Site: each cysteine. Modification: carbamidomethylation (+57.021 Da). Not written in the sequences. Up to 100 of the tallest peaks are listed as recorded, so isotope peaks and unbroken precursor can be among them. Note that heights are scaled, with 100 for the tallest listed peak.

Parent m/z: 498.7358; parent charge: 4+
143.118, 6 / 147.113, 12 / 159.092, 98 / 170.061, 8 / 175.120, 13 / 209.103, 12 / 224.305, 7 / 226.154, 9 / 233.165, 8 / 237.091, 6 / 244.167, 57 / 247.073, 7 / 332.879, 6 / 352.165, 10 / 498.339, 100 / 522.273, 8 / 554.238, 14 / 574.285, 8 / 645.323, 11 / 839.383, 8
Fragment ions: [(147.113, "y1 +K"), (244.167, "y2 +P"), (574.285, "y5 +SEN"), (645.323, "y6 +A"), (247.073, "b2 +MD"), (554.238, "b5 +VHA"), (839.383, "b7 +VW"), (226.154, "y2-H2O"), (209.103, "int(HA)"), (352.165, "int(DVH)"), (159.092, "Imm-W")]
Peptide matches:
1. MDVHAVWAGWGHASENPK | high, 90%
Modified residues: none | Elemental formula: C89H126N26O25S | Theoretical neutral mass: 1990.9108 Da | Mass error: +1.6 ppm | Share of listed intensity explained: 60% | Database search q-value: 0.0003 | Precursor neutral mass: 1990.914 Da | Order not shown by the fragments: M1-D2, V3-A5, V6-W7, A8-H12, S14-N16

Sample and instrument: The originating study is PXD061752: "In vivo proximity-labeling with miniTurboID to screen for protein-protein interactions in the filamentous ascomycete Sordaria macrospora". The sample was taken from Sordaria macrospora. Protein cleavage by trypsin. Spectra from Q Exactive HF. Note that fragments of known charge are reported as if singly charged.